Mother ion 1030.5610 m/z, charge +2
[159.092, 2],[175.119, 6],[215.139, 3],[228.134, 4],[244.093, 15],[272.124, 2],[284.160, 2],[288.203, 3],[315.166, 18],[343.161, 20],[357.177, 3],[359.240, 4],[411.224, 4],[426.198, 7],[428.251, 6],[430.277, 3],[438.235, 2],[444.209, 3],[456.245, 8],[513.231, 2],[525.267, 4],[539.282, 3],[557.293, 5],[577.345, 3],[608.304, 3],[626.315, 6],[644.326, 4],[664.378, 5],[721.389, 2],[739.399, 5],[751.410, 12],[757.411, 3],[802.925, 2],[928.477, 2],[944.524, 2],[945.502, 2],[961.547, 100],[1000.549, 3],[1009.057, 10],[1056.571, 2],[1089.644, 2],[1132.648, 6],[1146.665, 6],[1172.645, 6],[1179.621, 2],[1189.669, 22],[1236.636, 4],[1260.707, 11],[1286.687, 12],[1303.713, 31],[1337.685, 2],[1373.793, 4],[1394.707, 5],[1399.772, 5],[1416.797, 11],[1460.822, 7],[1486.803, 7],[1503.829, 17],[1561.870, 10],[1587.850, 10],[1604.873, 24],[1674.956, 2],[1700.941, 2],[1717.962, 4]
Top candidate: AGDVITSLNGK[Carbamyl]PISSFAALR (90%)
Elemental formula: C90H150N26O29 | Monoisotopic mass: 2059.1062 Da | Mass error: +0.6 ppm | Intensity explained: 79% | Residues whose order the peaks leave open: A1-D3, P12-I13
Peaks accounted for:
[159.092, 2] ?,[175.119, 6] y1,[215.139, 3] internal IT,[228.134, 4] internal LN,[244.093, 15] b3,[272.124, 2] internal GDV,[284.160, 2] ?,[288.203, 3] y2,[315.166, 18] a4,[343.161, 20] b4,[357.177, 3] ?,[359.240, 4] y3,[411.224, 4] ?,[426.198, 7] ?,[428.251, 6] a5,[430.277, 3] y4,[438.235, 2] b5-H2O,[444.209, 3] ?,[456.245, 8] b5,[513.231, 2] ?,[525.267, 4] ?,[539.282, 3] b6-H2O,[557.293, 5] b6,[577.345, 3] y5,[608.304, 3] ?,[626.315, 6] b7-H2O,[644.326, 4] b7,[664.378, 5] y6,[721.389, 2] ?,[739.399, 5] b8-H2O,[751.410, 12] y7,[757.411, 3] b8,[802.925, 2] ?,[928.477, 2] b10,[944.524, 2] y9-NH3,[945.502, 2] ?,[961.547, 100] y9,[1000.549, 3] ?,[1009.057, 10] ?,[1056.571, 2] ?,[1089.644, 2] ?,[1132.648, 6] y10,[1146.665, 6] ?,[1172.645, 6] y11-NH3,[1179.621, 2] ?,[1189.669, 22] y11,[1236.636, 4] ?,[1260.707, 11] ?,[1286.687, 12] y12-NH3,[1303.713, 31] y12,[1337.685, 2] ?,[1373.793, 4] ?,[1394.707, 5] ?,[1399.772, 5] y13-NH3,[1416.797, 11] y13,[1460.822, 7] ?,[1486.803, 7] y14-NH3,[1503.829, 17] y14,[1561.870, 10] ?,[1587.850, 10] y15-NH3,[1604.873, 24] y15,[1674.956, 2] ?,[1700.941, 2] y16-NH3,[1717.962, 4] y16

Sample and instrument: The proteins were cleaved with trypsin. Precursors were fragmented using HCD; instrument: Q Exactive HF.